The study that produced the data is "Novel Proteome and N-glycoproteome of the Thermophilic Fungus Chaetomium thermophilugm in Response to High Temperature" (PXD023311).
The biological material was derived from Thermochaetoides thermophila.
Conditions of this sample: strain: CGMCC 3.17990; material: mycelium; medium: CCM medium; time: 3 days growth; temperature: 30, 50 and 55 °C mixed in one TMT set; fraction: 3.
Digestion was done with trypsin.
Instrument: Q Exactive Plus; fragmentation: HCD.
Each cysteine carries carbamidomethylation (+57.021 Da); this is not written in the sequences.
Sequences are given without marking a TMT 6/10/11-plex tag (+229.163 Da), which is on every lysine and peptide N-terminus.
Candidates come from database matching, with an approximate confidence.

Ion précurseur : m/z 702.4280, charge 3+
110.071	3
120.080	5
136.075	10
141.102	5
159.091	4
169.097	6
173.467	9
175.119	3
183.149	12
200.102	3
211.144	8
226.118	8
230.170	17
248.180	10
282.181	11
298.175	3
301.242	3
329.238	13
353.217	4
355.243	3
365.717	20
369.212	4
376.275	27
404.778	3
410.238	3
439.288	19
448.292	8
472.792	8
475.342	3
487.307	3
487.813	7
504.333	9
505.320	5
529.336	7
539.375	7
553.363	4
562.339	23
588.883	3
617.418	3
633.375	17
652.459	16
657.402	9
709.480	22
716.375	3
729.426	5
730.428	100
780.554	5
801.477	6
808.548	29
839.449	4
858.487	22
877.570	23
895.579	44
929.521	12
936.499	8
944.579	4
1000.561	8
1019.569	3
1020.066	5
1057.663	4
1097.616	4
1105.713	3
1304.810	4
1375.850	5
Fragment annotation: y1 +K at 376.275 | y2 +E at 505.320 | y3 +G at 562.339 | y4 +A at 633.375 | y5 +P at 730.428 | y5^2 at 365.717 | y7 +GA at 858.487 | y8 +A at 929.521 | y9 +A at 1000.561 | b1 +V at 329.238 | b3 +PL at 539.375 | b4 +L at 652.459 | b5 +G at 709.480 | b6 +V at 808.548 | b7 +S at 895.579 | b9 +PI at 1105.713 | b12 +AAG at 1304.810 | b13 +A at 1375.850 | y2-H2O at 487.307 | b7-H2O at 877.570 | a1 at 301.242 | a6 at 780.554 | internal-AP-CO at 141.102 | internal-AP at 169.097 | internal-PL-CO at 183.149 | internal-AAG at 200.102 | internal-PL at 211.144 | internal-GAP at 226.118 | internal-PIA at 282.181 | internal-SPI at 298.175 | internal-PIAA at 353.217 | internal-SPIA at 369.212 | internal-PIAAG at 410.238 | tag ion at 230.170
Top candidate: VPLLGVSPIAAGAPAGEK, secure, 99%
Elemental formula: C91[13C]8H167N21[15N]2O26
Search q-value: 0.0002
From protein: Malate/L-lactate dehydrogenase (CTHT_0046730, G0S9Q5)
Observed mass: 2104.262 Da
Stretches of unproven order: P2-L3, P8-I9